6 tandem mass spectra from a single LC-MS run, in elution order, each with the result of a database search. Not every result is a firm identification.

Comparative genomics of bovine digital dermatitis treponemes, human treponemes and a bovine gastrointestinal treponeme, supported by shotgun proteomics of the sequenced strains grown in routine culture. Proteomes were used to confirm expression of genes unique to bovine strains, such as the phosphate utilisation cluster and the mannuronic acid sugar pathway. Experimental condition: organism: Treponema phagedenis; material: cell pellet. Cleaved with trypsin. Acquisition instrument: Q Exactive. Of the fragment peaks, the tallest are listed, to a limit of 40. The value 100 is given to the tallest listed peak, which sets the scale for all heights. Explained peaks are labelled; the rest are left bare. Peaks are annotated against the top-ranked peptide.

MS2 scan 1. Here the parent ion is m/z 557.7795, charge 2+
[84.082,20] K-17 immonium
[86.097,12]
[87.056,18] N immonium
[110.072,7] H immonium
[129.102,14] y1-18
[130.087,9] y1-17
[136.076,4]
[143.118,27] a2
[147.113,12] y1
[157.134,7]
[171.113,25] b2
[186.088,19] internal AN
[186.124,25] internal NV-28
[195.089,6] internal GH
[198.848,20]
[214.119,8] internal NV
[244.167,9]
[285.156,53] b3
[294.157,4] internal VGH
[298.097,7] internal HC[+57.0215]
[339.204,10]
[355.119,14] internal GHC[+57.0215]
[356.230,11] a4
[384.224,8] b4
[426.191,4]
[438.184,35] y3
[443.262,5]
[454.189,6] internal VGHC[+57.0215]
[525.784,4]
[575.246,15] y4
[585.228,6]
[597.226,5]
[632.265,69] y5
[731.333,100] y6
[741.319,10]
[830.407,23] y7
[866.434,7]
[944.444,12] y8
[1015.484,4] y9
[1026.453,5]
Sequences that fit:
* VANVVGHC[+57.0215]MK - near certain, 99%
Chemical formula: C46H79N15O13S2

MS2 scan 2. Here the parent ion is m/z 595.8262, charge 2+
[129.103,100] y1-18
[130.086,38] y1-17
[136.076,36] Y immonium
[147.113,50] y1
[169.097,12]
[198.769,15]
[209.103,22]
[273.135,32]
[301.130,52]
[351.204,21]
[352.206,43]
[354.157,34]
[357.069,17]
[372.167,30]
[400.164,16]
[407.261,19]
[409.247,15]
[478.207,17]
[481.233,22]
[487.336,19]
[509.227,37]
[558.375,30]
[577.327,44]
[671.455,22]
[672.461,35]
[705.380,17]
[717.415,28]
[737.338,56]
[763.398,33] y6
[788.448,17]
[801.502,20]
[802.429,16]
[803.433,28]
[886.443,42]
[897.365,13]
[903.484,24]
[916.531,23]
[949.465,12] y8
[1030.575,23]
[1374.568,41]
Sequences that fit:
* KLADPEYINK - likely, 80%
* MGITALQTLDK - long shot, 10%
Likely interfering peptide: HYAHIDC[+57.0215]PGHADYVK/3 at m/z 594.94, with 301.130 [b2], 372.167 [b3], 409.247 [y3], 509.227 [b4], 737.338 [b6], 886.443 [y8], 897.365 [b7], 1374.568 [b12]

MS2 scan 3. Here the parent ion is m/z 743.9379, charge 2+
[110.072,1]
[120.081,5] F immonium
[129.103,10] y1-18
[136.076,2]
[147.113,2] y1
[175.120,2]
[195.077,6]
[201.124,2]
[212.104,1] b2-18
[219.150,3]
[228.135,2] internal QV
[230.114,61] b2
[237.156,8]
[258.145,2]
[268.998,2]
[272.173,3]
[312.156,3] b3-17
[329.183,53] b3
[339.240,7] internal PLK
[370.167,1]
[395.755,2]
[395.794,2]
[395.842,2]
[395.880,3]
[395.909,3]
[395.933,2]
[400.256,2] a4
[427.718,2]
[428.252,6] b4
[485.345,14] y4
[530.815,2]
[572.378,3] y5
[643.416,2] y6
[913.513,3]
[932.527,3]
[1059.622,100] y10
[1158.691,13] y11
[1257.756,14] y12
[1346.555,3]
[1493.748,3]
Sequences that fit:
* TQVVPAFTASPLKK - near certain, 99%
Chemical formula: C69H115N17O19

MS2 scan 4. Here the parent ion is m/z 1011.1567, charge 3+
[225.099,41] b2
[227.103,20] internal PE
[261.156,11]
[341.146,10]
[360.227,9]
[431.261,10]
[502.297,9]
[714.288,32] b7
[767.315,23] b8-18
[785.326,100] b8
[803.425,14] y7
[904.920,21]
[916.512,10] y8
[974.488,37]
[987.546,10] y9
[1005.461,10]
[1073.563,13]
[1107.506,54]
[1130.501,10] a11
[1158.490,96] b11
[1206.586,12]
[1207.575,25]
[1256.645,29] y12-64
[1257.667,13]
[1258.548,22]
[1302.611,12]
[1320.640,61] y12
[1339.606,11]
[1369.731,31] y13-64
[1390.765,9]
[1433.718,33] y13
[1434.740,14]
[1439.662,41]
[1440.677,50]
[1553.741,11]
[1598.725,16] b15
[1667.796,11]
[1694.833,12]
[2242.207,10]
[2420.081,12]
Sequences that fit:
* HSAMTADAPEFVQNVLGEM[+15.9949]ALNKGDELK - very likely, 90%
Chemical formula: C129H207N35O45S2

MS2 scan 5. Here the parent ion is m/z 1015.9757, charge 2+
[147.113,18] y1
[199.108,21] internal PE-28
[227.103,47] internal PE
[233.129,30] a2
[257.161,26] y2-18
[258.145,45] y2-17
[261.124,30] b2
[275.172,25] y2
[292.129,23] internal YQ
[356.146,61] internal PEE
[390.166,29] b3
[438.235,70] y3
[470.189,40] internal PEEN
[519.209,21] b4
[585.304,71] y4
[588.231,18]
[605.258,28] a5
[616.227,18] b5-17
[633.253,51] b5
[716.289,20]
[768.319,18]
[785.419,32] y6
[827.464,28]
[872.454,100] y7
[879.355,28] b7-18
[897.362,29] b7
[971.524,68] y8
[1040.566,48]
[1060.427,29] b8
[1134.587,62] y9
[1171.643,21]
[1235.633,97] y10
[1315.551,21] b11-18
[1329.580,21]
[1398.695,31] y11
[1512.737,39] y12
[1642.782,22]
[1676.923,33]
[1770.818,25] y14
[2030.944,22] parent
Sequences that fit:
* YPEENYTYVSSLFYQK - near certain, 99%
Chemical formula: C96H131N19O30

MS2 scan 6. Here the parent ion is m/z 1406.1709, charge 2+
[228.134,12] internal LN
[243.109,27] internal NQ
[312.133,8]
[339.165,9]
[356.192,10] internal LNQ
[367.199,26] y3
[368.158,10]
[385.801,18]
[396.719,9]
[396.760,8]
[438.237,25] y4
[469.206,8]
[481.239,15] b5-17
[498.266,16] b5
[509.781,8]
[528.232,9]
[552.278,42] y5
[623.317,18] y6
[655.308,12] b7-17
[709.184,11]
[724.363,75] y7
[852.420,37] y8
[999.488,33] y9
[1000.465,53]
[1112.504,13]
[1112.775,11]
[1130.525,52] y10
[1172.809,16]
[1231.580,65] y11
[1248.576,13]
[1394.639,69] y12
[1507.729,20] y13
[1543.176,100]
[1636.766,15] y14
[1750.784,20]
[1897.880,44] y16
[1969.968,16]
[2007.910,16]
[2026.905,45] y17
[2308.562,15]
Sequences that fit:
* AALNQSSIEFNELYTMFQTANAGYK - near certain, 99%
Chemical formula: C125H187N31O41S